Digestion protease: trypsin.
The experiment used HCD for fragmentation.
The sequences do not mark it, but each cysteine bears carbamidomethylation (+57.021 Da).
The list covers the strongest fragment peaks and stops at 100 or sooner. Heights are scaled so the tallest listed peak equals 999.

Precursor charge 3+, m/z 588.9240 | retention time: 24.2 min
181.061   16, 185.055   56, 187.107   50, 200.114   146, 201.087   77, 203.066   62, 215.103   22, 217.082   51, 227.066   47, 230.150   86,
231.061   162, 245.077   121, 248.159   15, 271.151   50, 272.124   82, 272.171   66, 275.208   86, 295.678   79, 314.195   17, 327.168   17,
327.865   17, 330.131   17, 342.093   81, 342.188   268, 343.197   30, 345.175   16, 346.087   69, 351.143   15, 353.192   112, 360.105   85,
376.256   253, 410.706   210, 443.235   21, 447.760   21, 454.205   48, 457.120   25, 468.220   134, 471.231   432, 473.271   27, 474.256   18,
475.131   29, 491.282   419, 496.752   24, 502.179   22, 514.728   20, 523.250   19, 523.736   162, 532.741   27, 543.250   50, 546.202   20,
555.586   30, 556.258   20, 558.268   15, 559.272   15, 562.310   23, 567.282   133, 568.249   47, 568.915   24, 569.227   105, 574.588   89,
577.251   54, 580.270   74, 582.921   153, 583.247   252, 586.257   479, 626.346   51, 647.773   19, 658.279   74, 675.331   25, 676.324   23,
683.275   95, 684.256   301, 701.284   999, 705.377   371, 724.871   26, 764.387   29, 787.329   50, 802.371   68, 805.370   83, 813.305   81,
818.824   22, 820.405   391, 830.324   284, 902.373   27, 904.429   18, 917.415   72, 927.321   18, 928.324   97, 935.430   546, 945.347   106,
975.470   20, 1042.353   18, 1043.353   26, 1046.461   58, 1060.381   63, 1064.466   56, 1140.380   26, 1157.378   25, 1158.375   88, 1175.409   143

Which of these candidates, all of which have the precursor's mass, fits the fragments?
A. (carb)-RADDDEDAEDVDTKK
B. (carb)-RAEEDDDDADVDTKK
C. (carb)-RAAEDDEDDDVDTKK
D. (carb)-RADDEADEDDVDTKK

C, sequence (carb)-RAAEDDEDDDVDTKK. Matched b and y ions by option: 10 for A, 11 for B, 24 for C and 18 for D.

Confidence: firm
Annotation: internal-DV-CO at 187.107 | b1 at 200.114 | internal-AE at 201.087 | internal-DD-CO at 203.066 | internal-DV at 215.103 | internal-DT at 217.082 | internal-ED-H2O at 227.066 | internal-TK at 230.150 | internal-DD at 231.061 | internal-ED at 245.077 | b2 at 271.151 | internal-AAE at 272.124 | y2 at 275.208 | y5++ at 295.678 | a3 at 314.195 | internal-DTK-H2O at 327.168 | internal-DDV at 330.131 | internal-EDD-H2O at 342.093 | b3 at 342.188 | internal-DTK at 345.175 | internal-DDD at 346.087 | b6++ at 351.143 | y6++ at 353.192 | internal-EDD at 360.105 | y3 at 376.256 | y7++ at 410.706 | a4 at 443.235 | b4-NH3 at 454.205 | y8++ at 468.220 | b4 at 471.231 | y4-H2O at 473.271 | y4-NH3 at 474.256 | internal-DDED at 475.131 | y4 at 491.282 | y9-H2O++ at 523.736 | y9++ at 532.741 | b5-H2O at 568.249 | b5-NH3 at 569.227 | parent-H2O+++ at 582.921 | parent-NH3+++ at 583.247 | b5 at 586.257 | y11++ at 647.773 | b6-H2O at 683.275 | b6-NH3 at 684.256 | b6 at 701.284 | y6 at 705.377 | b7-NH3 at 813.305 | y7 at 820.405 | b7 at 830.324 | y8-H2O at 917.415 | b8-NH3 at 928.324 | y8 at 935.430 | b8 at 945.347 | b9-NH3 at 1043.353 | y9-H2O at 1046.461 | b9 at 1060.381 | y9 at 1064.466 | b10-NH3 at 1158.375 | b10 at 1175.409